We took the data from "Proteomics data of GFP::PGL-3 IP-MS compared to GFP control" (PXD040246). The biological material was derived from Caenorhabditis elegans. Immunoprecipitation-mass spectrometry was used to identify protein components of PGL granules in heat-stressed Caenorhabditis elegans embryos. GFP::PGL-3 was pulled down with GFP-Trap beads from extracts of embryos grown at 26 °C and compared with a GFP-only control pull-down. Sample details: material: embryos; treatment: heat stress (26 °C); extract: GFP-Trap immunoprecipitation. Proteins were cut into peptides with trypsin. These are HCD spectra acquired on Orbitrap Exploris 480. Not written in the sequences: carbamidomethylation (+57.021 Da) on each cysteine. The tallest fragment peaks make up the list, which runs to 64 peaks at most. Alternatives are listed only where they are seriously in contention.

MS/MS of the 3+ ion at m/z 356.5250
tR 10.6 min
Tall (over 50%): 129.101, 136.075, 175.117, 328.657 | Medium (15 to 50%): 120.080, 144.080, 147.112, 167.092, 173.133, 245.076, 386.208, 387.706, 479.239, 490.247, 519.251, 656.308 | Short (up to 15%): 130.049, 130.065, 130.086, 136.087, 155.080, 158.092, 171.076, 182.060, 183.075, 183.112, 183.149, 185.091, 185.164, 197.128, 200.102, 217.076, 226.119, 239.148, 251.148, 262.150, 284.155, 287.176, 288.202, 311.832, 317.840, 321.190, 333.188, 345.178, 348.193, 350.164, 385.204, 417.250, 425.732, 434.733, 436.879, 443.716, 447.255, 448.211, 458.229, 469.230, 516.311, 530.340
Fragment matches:
175.117  y1 +R
333.188  y3 +SA
448.211  y4 +D
519.251  y5 +A
656.308  y6 +H
328.657  y6++
385.204  y7++ +I
434.733  y8++ +V
200.102  b2 +AQ
158.092  y1-NH3
425.732  y8-H2O++
490.247  y9-NH3++
183.075  b2-NH3
ID: AQVIHADSAR
Probability correct: 99%
Mods: none; Calculated monoisotopic mass: 1066.5520 Da; Precursor mass error: +1.1 ppm; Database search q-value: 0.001; Species: Caenorhabditis elegans; Neutral mass: 1066.553 Da; Order not shown by the fragments: A1-Q2, S8-A9